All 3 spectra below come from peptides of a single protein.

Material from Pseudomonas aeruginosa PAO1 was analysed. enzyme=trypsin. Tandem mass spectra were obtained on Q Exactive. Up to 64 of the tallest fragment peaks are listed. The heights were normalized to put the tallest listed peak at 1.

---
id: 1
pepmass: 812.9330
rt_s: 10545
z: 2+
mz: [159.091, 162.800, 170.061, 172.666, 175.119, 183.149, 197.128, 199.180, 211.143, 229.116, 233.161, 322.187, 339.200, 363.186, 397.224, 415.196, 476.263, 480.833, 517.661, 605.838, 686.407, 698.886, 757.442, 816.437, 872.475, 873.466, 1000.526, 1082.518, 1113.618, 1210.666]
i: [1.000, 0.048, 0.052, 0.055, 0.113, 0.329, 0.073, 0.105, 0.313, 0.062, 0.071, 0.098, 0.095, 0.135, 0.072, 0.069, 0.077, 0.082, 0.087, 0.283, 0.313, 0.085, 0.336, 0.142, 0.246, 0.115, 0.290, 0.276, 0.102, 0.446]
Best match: IDWPLQDAPLLSEK (confidence 0.99)
Explained peaks: 363.186 (y3), 476.263 (y4), 686.407 (y6), 757.442 (y7), 872.475 (y8), 1000.526 (y9), 1113.618 (y10), 1210.666 (y11), 605.838 (y11++), 698.886 (y12++), 229.116 (b2), 415.196 (b3), 183.149 (internal PL-CO), 211.143 (internal PL), 339.200 (internal PLQ), 397.224 (internal WPL), 159.091 (immonium W)

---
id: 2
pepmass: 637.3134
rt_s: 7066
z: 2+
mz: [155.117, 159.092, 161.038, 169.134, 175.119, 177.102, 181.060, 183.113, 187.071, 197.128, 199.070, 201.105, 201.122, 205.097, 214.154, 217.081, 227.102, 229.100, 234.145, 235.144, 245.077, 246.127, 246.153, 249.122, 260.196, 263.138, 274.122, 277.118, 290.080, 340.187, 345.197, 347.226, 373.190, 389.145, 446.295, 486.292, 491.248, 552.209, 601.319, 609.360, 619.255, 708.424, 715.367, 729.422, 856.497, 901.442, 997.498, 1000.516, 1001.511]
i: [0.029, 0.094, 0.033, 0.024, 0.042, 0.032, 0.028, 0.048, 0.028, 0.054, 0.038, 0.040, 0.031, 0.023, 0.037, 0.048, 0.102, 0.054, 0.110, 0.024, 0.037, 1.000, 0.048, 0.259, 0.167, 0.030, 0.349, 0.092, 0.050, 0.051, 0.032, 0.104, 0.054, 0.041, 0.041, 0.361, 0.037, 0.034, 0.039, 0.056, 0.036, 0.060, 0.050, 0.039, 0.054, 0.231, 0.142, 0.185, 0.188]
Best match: C[+57.0215]IVWNDPELK (confidence 0.99)
Explained peaks: 260.196 (y2), 486.292 (y4), 601.319 (y5), 715.367 (y6), 901.442 (y7), 1000.516 (y8), 274.122 (b2), 373.190 (b3), 246.127 (a2), 345.197 (a3), 227.102 (internal PE), 340.187 (internal PEL), 159.092 (immonium W), 1001.511 (y8 isotope)

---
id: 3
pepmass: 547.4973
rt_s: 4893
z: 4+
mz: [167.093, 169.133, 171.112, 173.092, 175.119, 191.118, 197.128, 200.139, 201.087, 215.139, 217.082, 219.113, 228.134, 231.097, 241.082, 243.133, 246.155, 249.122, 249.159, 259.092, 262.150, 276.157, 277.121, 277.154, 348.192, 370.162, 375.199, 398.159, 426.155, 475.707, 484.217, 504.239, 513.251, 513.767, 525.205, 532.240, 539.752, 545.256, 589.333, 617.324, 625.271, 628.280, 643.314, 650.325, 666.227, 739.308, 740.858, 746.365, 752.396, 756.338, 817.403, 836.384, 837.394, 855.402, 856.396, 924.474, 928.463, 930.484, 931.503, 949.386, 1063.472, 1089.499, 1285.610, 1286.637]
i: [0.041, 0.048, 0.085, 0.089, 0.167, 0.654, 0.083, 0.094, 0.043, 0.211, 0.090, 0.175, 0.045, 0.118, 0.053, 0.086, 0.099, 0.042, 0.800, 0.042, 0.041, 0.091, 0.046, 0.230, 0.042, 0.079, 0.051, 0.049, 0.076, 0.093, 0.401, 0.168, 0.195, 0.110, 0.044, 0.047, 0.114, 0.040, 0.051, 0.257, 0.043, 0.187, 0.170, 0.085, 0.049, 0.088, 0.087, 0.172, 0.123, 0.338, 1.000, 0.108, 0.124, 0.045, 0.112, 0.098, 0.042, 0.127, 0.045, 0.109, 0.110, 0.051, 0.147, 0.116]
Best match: AFEEAC[+57.0215]GHPVSFVQDNHSR (confidence 0.99)
Explained peaks: 175.119 (y1), 262.150 (y2), 513.251 (y4), 628.280 (y5), 756.338 (y6), 855.402 (y7), 1089.499 (y9), 545.256 (y9++), 1285.610 (y11), 643.314 (y11++), 219.113 (b2), 739.308 (y6-NH3), 370.162 (y6-NH3++), 837.394 (y7-H2O), 191.118 (a2), 375.199 (internal FVQ), 426.155 (internal AC[+57.0215]GH)

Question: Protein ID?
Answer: dTDP-4-dehydrorhamnose 3,5-epimerase (rmlC, Q9HU21).

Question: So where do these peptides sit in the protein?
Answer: AFEEACGHPVSFVQDNHSR (34-52), CIVWNDPELK (144-153), IDWPLQDAPLLSEK (154-167).

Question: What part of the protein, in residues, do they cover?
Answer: Sequence coverage is 24% (43 of 181 residues).